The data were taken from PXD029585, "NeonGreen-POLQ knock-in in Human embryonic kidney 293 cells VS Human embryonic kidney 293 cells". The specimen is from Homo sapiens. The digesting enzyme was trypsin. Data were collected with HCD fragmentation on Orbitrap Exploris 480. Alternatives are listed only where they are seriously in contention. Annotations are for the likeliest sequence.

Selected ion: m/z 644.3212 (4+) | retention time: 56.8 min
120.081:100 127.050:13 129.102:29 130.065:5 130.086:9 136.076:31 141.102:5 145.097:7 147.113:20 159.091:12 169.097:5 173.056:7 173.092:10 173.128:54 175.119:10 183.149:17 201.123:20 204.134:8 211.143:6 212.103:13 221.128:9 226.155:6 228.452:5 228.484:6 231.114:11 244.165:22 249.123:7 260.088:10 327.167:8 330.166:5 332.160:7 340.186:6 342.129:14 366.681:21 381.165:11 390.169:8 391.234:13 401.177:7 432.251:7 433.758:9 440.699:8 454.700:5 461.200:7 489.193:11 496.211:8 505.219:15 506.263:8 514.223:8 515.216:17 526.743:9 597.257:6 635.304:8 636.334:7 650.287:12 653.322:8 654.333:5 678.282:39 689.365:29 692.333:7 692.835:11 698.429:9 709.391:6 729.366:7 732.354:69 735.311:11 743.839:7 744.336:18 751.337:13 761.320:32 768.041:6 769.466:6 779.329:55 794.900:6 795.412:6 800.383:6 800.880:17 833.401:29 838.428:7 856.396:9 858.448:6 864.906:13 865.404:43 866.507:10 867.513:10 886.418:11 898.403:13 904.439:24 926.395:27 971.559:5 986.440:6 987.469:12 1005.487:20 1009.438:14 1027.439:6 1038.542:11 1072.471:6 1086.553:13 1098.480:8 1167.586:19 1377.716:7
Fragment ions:
y1+ +K	147.113
y6+	709.391
y7+ +E	838.428
y9+ +SL	1038.542
y10+ +E	1167.586
y12+ +PI	1377.716
y12++	689.365
y14++ +PN	794.900
b2+ +GD	173.056
b3+ +S	260.088
b9+	986.440
y1-H2O+	129.102
y1-NH3+	130.086
b6-H2O+	597.257
imm F	120.081
Suggested sequence: GDSIQNEKNPNPIESLEKESAFK, probability 0.90
Mods: none | Calculated monoisotopic mass: 2573.2609 Da | Intensity explained: 19% | Bond coverage: 9 of 22 | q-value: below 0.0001 | Protein: Breast cancer type 1 susceptibility protein (BRCA1, P38398) | Observed mass: 2573.256 Da
Further peaks fit a co-eluting peptide: REDGGYTFTATPEDFPK (3+, m/z 644.30): y2+ 244.165, y3+ 391.234, b3+ 401.177, y4+ 506.263, b5+ 515.216, y5+ 635.304, b6+ 678.282, y6+ 732.354, b7+ 779.329, y7+ 833.401, y8+ 904.439, b8+ 926.395, y9+ 1005.487, b9+ 1027.439, b10+ 1098.480